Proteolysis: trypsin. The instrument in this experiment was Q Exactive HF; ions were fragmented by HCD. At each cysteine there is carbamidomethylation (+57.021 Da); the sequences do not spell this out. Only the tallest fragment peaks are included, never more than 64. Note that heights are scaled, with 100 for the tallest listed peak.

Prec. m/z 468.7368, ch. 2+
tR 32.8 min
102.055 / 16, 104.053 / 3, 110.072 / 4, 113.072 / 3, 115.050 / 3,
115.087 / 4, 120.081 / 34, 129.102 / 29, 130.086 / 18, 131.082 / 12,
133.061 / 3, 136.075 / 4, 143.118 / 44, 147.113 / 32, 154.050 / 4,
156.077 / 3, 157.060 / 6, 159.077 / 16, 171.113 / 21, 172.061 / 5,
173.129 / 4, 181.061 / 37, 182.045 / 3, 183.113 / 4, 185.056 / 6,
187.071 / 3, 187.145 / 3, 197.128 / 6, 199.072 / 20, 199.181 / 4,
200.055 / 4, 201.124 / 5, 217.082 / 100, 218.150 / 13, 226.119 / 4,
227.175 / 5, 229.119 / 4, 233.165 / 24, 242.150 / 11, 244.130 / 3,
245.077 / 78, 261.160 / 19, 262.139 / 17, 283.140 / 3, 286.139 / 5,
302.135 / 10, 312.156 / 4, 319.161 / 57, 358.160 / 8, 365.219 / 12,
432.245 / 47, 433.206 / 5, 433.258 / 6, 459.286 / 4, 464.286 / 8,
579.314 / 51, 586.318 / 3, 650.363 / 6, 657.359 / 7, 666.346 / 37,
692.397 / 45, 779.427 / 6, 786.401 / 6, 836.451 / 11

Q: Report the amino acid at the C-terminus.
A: That is lysine (K).

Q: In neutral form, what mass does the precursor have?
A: Mass (neutral) 935.459 Da, computed as (m/z − 1.00728) × 2.

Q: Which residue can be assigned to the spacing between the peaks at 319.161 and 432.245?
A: Delta = 113.084; match: leucine or isoleucine (L/I) (residue mass 113.084).

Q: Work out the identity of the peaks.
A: 217.082 is a2+ | 245.077 is b2+ | 319.161 is y3+ | 579.314 is y5+ | 432.245 is y4+ | 692.397 is y6+ | 143.118 is LG-CO internal | 120.081 is immonium F | 147.113 is y1+ | 129.102 is y1-H2O+ | 233.165 is LF-CO internal | 171.113 is LG internal | 261.160 is LF internal | 130.086 is y1-NH3+ | 262.139 is y2+ | 102.055 is immonium E | 302.135 is y3-NH3+ | 358.160 is b3+ | 286.139 is LGD internal | 433.206 is FLGD internal | 244.130 is y2-H2O+

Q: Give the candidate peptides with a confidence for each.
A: DELFLGDK [confident, 99%]
Apparently also in the isolation window: TGISDVFAK (2+, m/z 469.25): 159.077 is b2+ | 218.150 is y2+ | 365.219 is y3+ | 464.286 is y4+ | 666.346 is y6+ | 779.427 is y7+ | 836.451 is y8+